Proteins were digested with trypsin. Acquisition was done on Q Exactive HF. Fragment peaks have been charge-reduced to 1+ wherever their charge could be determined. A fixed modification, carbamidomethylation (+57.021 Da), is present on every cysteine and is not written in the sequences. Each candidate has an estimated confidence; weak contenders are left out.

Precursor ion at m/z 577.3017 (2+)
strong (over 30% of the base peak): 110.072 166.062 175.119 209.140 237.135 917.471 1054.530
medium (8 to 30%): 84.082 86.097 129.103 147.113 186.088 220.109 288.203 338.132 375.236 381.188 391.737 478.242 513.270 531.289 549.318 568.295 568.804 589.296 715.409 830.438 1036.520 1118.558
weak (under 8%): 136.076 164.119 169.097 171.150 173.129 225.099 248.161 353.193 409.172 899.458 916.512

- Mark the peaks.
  [(917.47, "y9"), (237.14, "b2"), (110.07, "imm H"), (1054.53, "y10"), (209.14, "a2"), (175.12, "y1"), (1036.52, "y10-H2O"), (715.41, "y7"), (830.44, "y8"), (86.10, "imm L/I"), (531.29, "y5"), (568.30, "precursor-H2O++"), (225.10, "internal-HS"), (899.46, "y9-H2O")]

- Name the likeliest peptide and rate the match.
  VHSDALGEVAR [secure, 99%]

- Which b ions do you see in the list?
  b2.

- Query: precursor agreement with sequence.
  Error in ppm: +0.1 (calculated m/z 577.3016).